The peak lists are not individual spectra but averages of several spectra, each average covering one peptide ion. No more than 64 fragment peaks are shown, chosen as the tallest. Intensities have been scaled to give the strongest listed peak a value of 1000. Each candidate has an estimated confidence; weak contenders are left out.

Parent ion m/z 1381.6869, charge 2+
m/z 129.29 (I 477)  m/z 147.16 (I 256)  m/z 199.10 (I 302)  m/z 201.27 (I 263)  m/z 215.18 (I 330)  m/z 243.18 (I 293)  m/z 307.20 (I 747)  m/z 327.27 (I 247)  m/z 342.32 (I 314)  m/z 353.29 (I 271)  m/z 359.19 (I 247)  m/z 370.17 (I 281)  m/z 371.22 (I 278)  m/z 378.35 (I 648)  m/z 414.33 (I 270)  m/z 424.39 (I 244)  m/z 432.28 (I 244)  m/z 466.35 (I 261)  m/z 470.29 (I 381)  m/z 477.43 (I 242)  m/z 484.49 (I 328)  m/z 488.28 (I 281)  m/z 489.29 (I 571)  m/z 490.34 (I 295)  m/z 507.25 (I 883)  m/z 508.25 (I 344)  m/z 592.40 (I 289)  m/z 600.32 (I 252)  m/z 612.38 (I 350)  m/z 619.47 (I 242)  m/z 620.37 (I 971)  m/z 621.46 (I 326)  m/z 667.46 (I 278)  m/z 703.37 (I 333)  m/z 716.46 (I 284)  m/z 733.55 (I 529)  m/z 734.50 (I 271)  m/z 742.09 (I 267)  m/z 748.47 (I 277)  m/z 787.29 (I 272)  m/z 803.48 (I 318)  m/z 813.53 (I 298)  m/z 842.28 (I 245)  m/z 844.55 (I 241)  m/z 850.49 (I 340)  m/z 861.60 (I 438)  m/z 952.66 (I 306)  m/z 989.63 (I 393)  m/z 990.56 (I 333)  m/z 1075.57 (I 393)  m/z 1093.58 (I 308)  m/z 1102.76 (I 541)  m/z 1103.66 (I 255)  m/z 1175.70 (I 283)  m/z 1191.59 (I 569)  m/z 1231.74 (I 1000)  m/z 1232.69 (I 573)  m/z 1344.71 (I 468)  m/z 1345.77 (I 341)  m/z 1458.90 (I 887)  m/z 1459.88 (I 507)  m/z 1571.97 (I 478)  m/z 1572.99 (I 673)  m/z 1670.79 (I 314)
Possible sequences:
#1 DGVSESQFNQVLNIELQQIIEAC(cam)K [99%]
Molecular formula: C118H192N32O42S; Calculated monoisotopic mass: 2761.3593 Da; Backbone bonds with an ion: 17 of 23; Residues the ladder does not order: D1-S4, S6-Q7, N9-V11
Annotation:
m/z 129.29 (I 477) [y1-H2O]  m/z 147.16 (I 256) [y1]  m/z 199.10 (I 302) [unknown]  m/z 201.27 (I 263) [unknown]  m/z 215.18 (I 330) [unknown]  m/z 243.18 (I 293) [unknown]  m/z 307.20 (I 747) [y2]  m/z 327.27 (I 247) [unknown]  m/z 342.32 (I 314) [unknown]  m/z 353.29 (I 271) [unknown]  m/z 359.19 (I 247) [b4]  m/z 370.17 (I 281) [unknown]  m/z 371.22 (I 278) [unknown]  m/z 378.35 (I 648) [y3]  m/z 414.33 (I 270) [unknown]  m/z 424.39 (I 244) [unknown]  m/z 432.28 (I 244) [unknown]  m/z 466.35 (I 261) [unknown]  m/z 470.29 (I 381) [b5-H2O]  m/z 477.43 (I 242) [unknown]  m/z 484.49 (I 328) [unknown]  m/z 488.28 (I 281) [b5]  m/z 489.29 (I 571) [unknown]  m/z 490.34 (I 295) [unknown]  m/z 507.25 (I 883) [y4]  m/z 508.25 (I 344) [y4 13C]  m/z 592.40 (I 289) [unknown]  m/z 600.32 (I 252) [unknown]  m/z 612.38 (I 350) [unknown]  m/z 619.47 (I 242) [unknown]  m/z 620.37 (I 971) [y5]  m/z 621.46 (I 326) [y5 13C]  m/z 667.46 (I 278) [unknown]  m/z 703.37 (I 333) [b7]  m/z 716.46 (I 284) [y6-NH3]  m/z 733.55 (I 529) [y6]  m/z 734.50 (I 271) [y6 13C]  m/z 742.09 (I 267) [unknown]  m/z 748.47 (I 277) [unknown]  m/z 787.29 (I 272) [unknown]  m/z 803.48 (I 318) [unknown]  m/z 813.53 (I 298) [unknown]  m/z 842.28 (I 245) [unknown]  m/z 844.55 (I 241) [y7-NH3]  m/z 850.49 (I 340) [b8]  m/z 861.60 (I 438) [y7]  m/z 952.66 (I 306) [unknown]  m/z 989.63 (I 393) [y8]  m/z 990.56 (I 333) [unknown]  m/z 1075.57 (I 393) [b10-NH3]  m/z 1093.58 (I 308) [unknown]  m/z 1102.76 (I 541) [y9]  m/z 1103.66 (I 255) [y9 13C]  m/z 1175.70 (I 283) [unknown]  m/z 1191.59 (I 569) [b11]  m/z 1231.74 (I 1000) [y10]  m/z 1232.69 (I 573) [y10 13C]  m/z 1344.71 (I 468) [y11]  m/z 1345.77 (I 341) [y11 13C]  m/z 1458.90 (I 887) [y12]  m/z 1459.88 (I 507) [y12 13C]  m/z 1571.97 (I 478) [y13]  m/z 1572.99 (I 673) [unknown]  m/z 1670.79 (I 314) [unknown]

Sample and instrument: This one is from Zea mays. Dissociation method: HCD. The fragment scans are low resolution (about ±0.5 m/z).